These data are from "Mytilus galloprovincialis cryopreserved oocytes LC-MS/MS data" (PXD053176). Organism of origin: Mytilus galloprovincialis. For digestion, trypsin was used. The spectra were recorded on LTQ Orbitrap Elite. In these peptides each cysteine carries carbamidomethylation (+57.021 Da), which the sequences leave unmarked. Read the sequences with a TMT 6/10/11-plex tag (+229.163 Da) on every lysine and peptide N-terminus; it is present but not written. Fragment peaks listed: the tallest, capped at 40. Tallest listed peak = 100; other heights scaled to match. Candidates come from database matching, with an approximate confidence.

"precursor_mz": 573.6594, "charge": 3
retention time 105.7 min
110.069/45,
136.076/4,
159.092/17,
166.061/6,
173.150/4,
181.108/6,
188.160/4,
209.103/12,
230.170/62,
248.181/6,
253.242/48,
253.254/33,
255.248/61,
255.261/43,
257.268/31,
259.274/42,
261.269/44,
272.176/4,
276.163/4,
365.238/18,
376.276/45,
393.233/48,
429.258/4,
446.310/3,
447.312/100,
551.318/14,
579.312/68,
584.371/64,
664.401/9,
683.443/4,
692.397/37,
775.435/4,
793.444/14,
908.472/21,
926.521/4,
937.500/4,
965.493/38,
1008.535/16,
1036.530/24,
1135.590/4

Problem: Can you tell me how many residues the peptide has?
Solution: 11 amino acid residues.

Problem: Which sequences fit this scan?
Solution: YWITN(+0.98)GAVHAK - 99%

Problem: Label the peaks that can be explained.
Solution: 136.076 [imm Y] | 159.092 [imm W] | 181.108 [int(HA-CO)] | 209.103 [int(HA)] | 230.170 [intact tag] | 365.238 [a1] | 376.276 [y1] | 393.233 [b1] | 447.312 [y2] | 551.318 [a2] | 579.312 [b2] | 584.371 [y3] | 664.401 [a3] | 683.443 [y4] | 692.397 [b3] | 775.435 [b4-H2O] | 793.444 [b4] | 908.472 [b5] | 926.521 [y7] | 937.500 [a6] | 965.493 [b6] | 1008.535 [a7] | 1036.530 [b7] | 1135.590 [b8]

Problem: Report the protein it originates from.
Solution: Acyl-coenzyme A oxidase (MGAL_10B014494, A0A8B6F498), residues 221 to 231.

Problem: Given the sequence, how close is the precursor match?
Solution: The deviation from the calculated m/z of 573.6592 is +0.4 ppm.

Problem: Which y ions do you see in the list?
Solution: y1, y2, y3, y4 and y7.

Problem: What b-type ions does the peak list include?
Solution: b1, b2, b3, b4, b5, b6, b7 and b8.